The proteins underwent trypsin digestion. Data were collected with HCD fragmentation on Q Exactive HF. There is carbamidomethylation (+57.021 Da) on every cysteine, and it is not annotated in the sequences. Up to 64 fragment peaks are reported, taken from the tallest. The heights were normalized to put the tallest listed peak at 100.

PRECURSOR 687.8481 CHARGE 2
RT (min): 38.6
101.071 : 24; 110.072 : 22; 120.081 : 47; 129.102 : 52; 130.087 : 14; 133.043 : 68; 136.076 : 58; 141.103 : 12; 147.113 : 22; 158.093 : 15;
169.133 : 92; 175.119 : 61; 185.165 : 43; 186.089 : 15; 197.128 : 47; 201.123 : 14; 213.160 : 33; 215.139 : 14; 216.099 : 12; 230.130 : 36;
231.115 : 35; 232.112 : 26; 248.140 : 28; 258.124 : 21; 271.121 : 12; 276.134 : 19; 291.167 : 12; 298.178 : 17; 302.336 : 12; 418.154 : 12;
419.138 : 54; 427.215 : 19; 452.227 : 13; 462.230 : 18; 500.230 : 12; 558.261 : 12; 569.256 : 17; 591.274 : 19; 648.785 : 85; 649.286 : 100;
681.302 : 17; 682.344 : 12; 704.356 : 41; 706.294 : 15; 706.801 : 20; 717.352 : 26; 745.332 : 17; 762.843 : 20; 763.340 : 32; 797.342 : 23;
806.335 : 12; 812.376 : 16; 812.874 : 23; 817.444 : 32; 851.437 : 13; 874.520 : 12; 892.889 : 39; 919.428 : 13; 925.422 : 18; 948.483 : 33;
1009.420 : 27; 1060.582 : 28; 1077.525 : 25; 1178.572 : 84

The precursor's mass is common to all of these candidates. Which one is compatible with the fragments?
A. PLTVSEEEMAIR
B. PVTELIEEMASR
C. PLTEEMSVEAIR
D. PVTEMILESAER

Pick D, PVTEMILESAER.

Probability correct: 0.99
Ions assigned: y1-NH3 = 158.093, a2 = 169.133, y1 = 175.119, b2 = 197.128, b3 = 298.178, b4 = 427.215, y4 = 462.230, b5 = 558.261, y5 = 591.274, y6 = 704.356, y7 = 817.444, y8 = 948.483, y9 = 1077.525, y10 = 1178.572